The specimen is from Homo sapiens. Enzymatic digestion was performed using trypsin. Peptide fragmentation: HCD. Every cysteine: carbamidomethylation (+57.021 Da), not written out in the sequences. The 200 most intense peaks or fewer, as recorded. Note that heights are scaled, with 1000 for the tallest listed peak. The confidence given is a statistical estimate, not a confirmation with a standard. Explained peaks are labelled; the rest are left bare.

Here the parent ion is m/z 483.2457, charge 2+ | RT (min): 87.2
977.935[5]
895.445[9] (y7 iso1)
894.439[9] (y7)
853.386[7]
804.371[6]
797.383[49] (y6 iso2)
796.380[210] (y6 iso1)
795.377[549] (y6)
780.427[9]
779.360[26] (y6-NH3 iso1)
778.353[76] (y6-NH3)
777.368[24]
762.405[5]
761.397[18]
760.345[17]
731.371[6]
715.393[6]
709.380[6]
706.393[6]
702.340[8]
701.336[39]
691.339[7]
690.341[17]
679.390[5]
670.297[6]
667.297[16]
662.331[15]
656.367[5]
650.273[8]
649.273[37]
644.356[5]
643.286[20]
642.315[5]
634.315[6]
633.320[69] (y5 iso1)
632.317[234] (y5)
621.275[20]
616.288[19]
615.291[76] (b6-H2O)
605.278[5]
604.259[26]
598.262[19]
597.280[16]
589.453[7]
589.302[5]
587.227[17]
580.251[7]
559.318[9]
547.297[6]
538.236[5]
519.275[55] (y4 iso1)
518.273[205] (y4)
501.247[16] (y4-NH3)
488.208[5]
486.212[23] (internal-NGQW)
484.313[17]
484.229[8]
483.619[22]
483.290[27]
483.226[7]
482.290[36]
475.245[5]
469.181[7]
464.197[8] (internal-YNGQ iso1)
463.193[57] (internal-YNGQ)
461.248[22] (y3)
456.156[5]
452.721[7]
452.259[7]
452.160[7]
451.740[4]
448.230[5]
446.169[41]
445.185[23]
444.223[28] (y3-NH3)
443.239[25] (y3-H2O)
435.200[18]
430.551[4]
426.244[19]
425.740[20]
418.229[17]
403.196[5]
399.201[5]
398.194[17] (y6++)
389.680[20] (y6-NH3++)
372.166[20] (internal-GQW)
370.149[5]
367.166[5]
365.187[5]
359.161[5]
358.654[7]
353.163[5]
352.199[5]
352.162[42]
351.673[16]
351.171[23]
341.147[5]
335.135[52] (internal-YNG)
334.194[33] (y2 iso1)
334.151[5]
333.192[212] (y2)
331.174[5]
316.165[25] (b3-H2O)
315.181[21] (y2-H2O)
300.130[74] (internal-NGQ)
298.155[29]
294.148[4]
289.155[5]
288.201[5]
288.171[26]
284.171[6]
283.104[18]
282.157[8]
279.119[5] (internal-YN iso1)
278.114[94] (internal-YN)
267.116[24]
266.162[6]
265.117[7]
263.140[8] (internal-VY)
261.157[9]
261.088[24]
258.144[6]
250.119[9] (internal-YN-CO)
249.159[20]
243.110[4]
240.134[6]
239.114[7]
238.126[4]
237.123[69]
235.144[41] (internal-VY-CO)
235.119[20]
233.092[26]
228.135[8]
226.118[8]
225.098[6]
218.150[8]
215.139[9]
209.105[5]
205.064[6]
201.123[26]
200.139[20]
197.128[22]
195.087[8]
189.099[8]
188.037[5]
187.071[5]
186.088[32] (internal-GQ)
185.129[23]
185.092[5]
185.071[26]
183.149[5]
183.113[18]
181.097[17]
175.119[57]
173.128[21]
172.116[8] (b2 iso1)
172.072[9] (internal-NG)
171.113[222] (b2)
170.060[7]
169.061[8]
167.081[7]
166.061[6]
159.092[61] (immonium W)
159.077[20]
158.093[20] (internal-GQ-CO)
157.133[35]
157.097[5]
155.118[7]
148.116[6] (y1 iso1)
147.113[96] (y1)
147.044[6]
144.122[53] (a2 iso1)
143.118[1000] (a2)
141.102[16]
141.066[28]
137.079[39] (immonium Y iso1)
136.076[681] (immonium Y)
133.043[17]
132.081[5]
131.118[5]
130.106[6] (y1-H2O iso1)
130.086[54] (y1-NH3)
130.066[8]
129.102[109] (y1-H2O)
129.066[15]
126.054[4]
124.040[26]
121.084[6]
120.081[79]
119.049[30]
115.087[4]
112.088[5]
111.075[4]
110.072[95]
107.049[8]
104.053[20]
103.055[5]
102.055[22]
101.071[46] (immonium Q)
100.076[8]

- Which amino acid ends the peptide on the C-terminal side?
  The residue is lysine (K).

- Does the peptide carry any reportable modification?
  Negative.

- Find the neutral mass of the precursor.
  Computed: 964.477 Da. Method: (m/z − 1.00728) × 2.

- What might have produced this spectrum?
  AVYNGQWK
Probability correct: 99%

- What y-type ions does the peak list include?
  y1, y2, y3, y4, y5, y6 and y7.